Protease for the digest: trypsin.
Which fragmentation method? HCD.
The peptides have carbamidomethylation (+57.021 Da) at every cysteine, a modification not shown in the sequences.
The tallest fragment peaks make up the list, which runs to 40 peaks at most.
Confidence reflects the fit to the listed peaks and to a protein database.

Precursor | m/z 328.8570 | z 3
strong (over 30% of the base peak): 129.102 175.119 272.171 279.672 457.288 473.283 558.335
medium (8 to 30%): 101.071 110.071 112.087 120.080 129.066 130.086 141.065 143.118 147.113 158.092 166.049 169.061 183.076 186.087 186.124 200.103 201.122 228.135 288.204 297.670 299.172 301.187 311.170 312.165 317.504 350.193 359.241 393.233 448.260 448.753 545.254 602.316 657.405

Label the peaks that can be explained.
{"y1+": 175.12, "y2+": 272.17, "y4+": 457.29, "y5+": 558.34, "y5++": 279.67, "y6+": 657.41, "y8++": 393.23, "b2+": 200.10, "y1-NH3+": 158.09, "y9-H2O++": 448.26, "y9-NH3++": 448.75, "b2-NH3+": 183.08, "GA internal": 129.07, "QG internal": 186.09, "GK internal": 186.12, "VT internal": 201.12, "GAV internal": 228.14, "Q immonium": 101.07, "R-NH3 immonium": 112.09}

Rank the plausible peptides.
{"AQGAVTGKPR": "99%"}